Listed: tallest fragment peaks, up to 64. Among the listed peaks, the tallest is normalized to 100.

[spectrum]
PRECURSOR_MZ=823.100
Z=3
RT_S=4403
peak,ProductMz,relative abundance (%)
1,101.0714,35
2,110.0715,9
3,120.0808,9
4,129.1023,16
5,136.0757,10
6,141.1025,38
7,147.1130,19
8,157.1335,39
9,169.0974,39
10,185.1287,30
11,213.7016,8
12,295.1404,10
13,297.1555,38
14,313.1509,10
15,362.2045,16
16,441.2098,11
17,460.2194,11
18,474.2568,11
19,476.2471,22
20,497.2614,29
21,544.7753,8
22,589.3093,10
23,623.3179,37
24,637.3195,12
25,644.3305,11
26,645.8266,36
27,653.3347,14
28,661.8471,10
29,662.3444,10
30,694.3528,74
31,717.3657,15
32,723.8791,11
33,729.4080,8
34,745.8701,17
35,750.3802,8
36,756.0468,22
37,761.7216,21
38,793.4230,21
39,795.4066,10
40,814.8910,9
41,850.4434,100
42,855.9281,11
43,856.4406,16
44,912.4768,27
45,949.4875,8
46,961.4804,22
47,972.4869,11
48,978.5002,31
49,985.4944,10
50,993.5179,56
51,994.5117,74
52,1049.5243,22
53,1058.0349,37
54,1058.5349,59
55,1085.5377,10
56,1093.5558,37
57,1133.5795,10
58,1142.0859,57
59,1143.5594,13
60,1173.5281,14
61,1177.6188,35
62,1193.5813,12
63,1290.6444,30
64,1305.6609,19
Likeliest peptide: LAPAQYIRYTPSQQGVAFNSGAK
Conf.: high
Theoretical neutral mass: 2466.2656 Da | Bonds covered: 15 of 22 | Taxon: Mus musculus | Measured neutral mass: 2466.278 Da
Labelled peaks: immonium Q 101.0714 | immonium F 120.0808 | y1-18 129.1023 | immonium Y 136.0757 | internal AP-28 141.1025 | y1 147.1130 | a2 157.1335 | internal AP 169.0974 | b2 185.1287 | internal PSQ-18 295.1404 | internal PAQ 297.1555 | internal PSQ 313.1509 | y4 362.2045 | internal PSQQ 441.2098 | internal PAQY 460.2194 | y5 476.2471 | y11-18^2+ 544.7753 | y6 623.3179 | y13-17^2+ 637.3195 | y13^2+ 645.8266 | y7 694.3528 | internal PAQYIR 729.4080 | y21^3+ 761.7216 | y8 793.4230 | y9 850.4434 | y16^2+ 855.9281 | y17^2+ 912.4768 | y10-17 961.4804 | y10 978.5002 | y18-17^2+ 985.4944 | y19-17^2+ 1049.5243 | y19^2+ 1058.0349 | y19^2+ 13C 1058.5349 | y20^2+ 1093.5558 | y21^2+ 1142.0859 | y12 1193.5813 | y13 1290.6444

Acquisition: This sample is of Mus musculus origin. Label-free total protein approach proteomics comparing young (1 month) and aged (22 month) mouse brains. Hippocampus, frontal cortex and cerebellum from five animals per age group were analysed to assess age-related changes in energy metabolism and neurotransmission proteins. The digestion used trypsin. The measurements used Q Exactive HF as the mass spectrometer and HCD for fragmentation.